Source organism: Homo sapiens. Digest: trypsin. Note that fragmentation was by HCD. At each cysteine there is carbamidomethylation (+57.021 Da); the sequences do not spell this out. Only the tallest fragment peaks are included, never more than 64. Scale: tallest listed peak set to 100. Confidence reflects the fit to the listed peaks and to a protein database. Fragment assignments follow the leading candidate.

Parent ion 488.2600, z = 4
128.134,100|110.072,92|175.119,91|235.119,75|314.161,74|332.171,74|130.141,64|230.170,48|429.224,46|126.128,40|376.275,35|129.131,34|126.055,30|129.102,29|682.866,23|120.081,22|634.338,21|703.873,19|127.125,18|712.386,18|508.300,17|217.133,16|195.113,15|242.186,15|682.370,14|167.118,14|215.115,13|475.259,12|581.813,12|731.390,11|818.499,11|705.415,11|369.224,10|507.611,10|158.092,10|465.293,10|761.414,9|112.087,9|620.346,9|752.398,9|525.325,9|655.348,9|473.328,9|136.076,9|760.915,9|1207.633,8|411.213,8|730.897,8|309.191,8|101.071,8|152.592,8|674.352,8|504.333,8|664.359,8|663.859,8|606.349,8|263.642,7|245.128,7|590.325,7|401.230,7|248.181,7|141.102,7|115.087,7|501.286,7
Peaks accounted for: 175.119 [y1+ +R], 525.325 [y4+ +PPR], 590.325 [y9++], 663.859 [y10++ +F], 712.386 [y11++ +P], 475.259 [y11+++], 760.915 [y12++ +P], 507.611 [y12+++], 235.119 [b2+ +HP], 332.171 [b3+ +P], 429.224 [b4+ +P], 215.115 [b4++], 263.642 [b5++ +P], 158.092 [y1-NH3+], 508.300 [y4-NH3+], 581.813 [y9-NH3++], 655.348 [y10-NH3++], 703.873 [y11-NH3++], 314.161 [b3-H2O+], 411.213 [b4-H2O+], 401.230 [a4+], 167.118 [int(PP-CO)], 195.113 [int(PP)], 217.133 [int(PF-CO)], 245.128 [int(PF)], 101.071 [imm. Q], 110.072 [imm. H], 112.087 [imm. R-NH3], 120.081 [imm. F], 664.359 [y10++ 13C], 761.414 [y12++ 13C]
Best hit: HPPPPPFQNQQRPPRR at M+1, very likely
PTMs: none
Chemical formula: C87H133N31O21
Monoisotopic mass: 1948.0292 Da
Source protein: Proline-rich protein 4 (PRR4, Q16378)
Taxon: Homo sapiens
Order taken from the database: H1-P2, Q8-R12, P13-R15